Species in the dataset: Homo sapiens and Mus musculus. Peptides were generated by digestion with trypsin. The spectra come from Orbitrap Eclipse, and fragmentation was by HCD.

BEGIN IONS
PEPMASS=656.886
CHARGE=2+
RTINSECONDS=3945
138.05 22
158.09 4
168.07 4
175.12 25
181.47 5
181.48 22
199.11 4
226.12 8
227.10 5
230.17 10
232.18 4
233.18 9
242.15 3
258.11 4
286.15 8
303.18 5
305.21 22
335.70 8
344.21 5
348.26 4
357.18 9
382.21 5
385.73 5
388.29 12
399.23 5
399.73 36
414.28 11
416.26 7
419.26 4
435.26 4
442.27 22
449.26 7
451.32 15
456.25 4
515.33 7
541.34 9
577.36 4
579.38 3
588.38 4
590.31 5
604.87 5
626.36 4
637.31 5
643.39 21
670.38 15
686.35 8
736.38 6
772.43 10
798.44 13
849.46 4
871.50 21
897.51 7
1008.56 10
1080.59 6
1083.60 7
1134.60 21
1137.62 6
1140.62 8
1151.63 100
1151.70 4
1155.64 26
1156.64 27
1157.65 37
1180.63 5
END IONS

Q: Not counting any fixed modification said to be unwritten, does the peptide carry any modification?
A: Yes. Modification(s): a TMTpro tag on the N-terminus.

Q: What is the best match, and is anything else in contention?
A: (+304.21)-HVEQVLQR
Confidence: high, 99%

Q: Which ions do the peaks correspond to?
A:
b4^2 399.73
y1 175.12
cleaved tag 305.21
b1 442.27
y5 643.39
y7 871.50
b3 670.38
b4 798.44
a1 414.28
y6 772.43
b2 541.34
int(VEQ) 357.18
y2-17 286.15
b5 897.51
b5^2 449.26
y3 416.26
y4 515.33
y2 303.18
y3-17 399.23
y5-17 626.36
y1-17 158.09
int(VEQV) 456.25

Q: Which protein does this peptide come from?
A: Tyrosine-protein phosphatase non-receptor type 23 (PTPN23, Q9H3S7, Homo sapiens), residues 1452 to 1459; the same sequence is also encoded elsewhere (other genes: 1).